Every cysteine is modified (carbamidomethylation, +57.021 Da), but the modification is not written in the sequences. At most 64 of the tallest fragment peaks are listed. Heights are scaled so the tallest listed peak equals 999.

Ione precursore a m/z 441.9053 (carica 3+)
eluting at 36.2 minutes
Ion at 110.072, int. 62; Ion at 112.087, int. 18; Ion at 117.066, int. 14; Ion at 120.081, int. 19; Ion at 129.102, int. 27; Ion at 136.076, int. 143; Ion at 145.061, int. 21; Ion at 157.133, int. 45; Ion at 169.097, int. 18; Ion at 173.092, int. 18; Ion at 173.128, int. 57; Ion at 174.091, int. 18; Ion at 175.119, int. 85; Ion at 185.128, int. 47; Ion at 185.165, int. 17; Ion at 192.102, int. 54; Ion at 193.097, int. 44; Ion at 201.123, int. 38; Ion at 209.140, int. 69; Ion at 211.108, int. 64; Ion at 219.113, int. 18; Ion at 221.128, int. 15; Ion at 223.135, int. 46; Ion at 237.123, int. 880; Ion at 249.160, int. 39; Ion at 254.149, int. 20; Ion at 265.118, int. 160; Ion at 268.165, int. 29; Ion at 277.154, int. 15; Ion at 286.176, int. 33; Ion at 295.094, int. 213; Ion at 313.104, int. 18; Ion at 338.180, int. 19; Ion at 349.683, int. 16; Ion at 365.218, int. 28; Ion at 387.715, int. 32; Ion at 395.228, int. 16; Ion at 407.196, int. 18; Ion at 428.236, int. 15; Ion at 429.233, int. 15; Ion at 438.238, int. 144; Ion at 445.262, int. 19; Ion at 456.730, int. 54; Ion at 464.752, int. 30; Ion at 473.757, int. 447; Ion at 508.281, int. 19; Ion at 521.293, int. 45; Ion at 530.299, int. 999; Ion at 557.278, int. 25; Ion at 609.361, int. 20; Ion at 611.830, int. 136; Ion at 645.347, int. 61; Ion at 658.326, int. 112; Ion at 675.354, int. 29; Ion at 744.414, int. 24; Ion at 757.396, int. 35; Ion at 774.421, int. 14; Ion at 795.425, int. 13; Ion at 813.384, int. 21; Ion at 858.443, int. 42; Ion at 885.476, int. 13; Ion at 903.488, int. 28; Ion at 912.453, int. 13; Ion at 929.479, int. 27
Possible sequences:
#1 TYLATVTENRR 0.99
Formula: C56H94N18O19 | Bonds covered: 8 of 10 | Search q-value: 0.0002 | Protein's organism: Phaffia rhodozyma | Precursor neutral mass: 1322.694 Da | Order taken from the database: T7-E8, N9-R10
Assignments: y1 at 175.12; y3 at 445.26; y3++ at 223.14; y5 at 675.35; y5++ at 338.18; y6 at 774.42; y6++ at 387.72; y7++ at 438.24; y8++ at 473.76; y9++ at 530.30; y10++ at 611.83; b2 at 265.12; y3-NH3 at 428.24; y4-NH3 at 557.28; y5-NH3 at 658.33; y6-NH3 at 757.40; y7-NH3 at 858.44; y7-H2O++ at 429.23; y8-NH3 at 929.48; y8-H2O++ at 464.75; y9-H2O++ at 521.29; a2 at 237.12; int. LA-CO at 157.13; int. AT at 173.09; int. TV-CO at 173.13; int. LA at 185.13; int. TV at 201.12; int. YL-CO at 249.16; int. LAT-H2O at 268.17; int. YL at 277.15; int. LAT at 286.18; imm. R-NH3 at 112.09; imm. Y at 136.08

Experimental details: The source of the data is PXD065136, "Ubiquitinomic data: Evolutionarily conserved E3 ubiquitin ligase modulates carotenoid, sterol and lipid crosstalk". Organism(s): Phaffia rhodozyma. enzyme=trypsin. Instrument = Q Exactive HF-X; fragmentation = HCD.